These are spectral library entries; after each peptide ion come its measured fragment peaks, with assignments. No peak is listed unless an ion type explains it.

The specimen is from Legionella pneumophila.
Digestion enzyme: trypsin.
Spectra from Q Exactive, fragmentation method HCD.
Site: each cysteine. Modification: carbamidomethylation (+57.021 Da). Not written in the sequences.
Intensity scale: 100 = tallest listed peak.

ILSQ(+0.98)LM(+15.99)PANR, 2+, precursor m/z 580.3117
158.092	4	y1-NH3
175.119	7	y1
189.087	3	internal SQ(+0.98)-CO
199.180	100	a2
201.123	5	internal LS
217.082	7	internal SQ(+0.98)
227.175	35	b2
261.127	6	internal LM(+15.99)
296.197	3	b3-H2O
312.155	6	internal LSQ(+0.98)-H2O
314.207	5	b3
330.166	10	internal LSQ(+0.98)
425.239	4	b4-H2O
440.225	6	y4-NH3
443.249	6	b4
457.251	67	y4
477.202	5	internal SQ(+0.98)LM(+15.99)
540.289	13	y5-CH4SO
604.287	28	y5
653.373	11	y6-CH4SO
717.371	22	y6
782.415	10	b7-H2O
846.413	9	y7
869.447	81	y8-CH4SO
915.435	4	y8-H2O
933.446	87	y8
982.532	8	y9-CH4SO
1046.529	9	y9
Estimated probability: 99%

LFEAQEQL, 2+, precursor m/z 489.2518
101.072	42	Q immonium
102.056	36	E immonium
120.081	77	F immonium
132.102	93	y1
183.077	12	internal EA-H2O
200.103	23	internal AQ
201.087	6	internal EA
233.165	100	a2
240.098	38	internal QE-H2O
242.150	34	y2-H2O
243.134	62	y2-NH3
258.109	27	internal QE
260.161	11	y2
261.160	72	b2
277.119	27	internal FE
311.135	29	internal EAQ-H2O
329.146	27	internal EAQ
348.156	18	internal FEA
371.193	8	y3-H2O
372.177	12	y3-NH3
386.167	9	internal QEQ
390.203	39	b3
458.189	6	internal EAQE
461.240	26	b4
476.215	8	internal FEAQ
572.273	7	b5-NH3
589.299	17	b5
718.342	11	b6
Estimated probability: 99%

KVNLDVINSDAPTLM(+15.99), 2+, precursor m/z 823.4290
166.053	67	y1
171.113	16	internal PT-CO
181.097	23	internal PT-H2O
199.108	12	internal PT
215.139	16	y2-CH4SO
228.134	8	internal NL
279.137	46	y2
294.181	12	internal PTL-H2O
312.192	8	internal PTL
442.229	8	internal VNLD
455.297	6	b4
459.227	13	y4-H2O
477.238	100	y4
548.274	11	y5
570.324	11	b5
641.398	6	a6
669.393	18	b6
782.477	20	b7
896.517	6	b8
1098.580	14	b10
1151.604	6	b11-H2O
1152.590	6	b11-NH3
1169.616	42	b11
1349.706	6	b13-H2O
1367.718	7	b13
Estimated probability: 99%